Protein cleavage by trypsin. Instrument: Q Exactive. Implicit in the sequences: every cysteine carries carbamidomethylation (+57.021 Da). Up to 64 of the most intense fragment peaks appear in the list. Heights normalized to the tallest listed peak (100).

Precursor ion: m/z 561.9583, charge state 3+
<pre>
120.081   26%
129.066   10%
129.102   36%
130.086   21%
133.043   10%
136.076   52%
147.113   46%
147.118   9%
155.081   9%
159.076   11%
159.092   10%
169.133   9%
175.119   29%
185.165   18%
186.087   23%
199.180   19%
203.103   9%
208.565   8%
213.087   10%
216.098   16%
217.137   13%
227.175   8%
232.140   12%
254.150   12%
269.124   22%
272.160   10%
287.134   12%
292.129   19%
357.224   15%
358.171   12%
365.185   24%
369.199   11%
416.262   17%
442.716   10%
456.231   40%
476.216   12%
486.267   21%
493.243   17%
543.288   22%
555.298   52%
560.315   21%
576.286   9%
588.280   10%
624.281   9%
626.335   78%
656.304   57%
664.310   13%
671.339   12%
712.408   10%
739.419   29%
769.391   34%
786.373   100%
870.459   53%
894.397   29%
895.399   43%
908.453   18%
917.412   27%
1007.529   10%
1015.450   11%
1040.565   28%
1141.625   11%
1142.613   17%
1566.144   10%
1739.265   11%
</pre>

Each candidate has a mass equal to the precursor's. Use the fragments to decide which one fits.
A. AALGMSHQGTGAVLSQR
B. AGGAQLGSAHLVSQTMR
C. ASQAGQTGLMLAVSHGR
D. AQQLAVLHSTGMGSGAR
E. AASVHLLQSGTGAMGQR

Choose C, ASQAGQTGLMLAVSHGR. Ion types: b and y; matched: 1 for A, 5 for B, 12 for C, 1 for D and 1 for E.

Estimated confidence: 0.99
Marked peaks:
626.335,y6
870.459,y8
555.298,y5
456.231,y4
175.119,y1
739.419,y7
1040.565,y10
269.124,b3-H2O
232.140,y2
287.134,b3
254.150,TGL-H2O internal
358.171,b4
369.199,y3
159.076,b2
272.160,TGL internal
Probable co-eluting peptide: RTVEGQDMLYQSMK (3+, m/z 562.60): y1 147.113, b3 357.224, y3 365.185, b4 486.267, y4 493.243, b5 543.288, y5 656.304, y6 769.391, b7 786.373, b8 917.412, y8 1015.450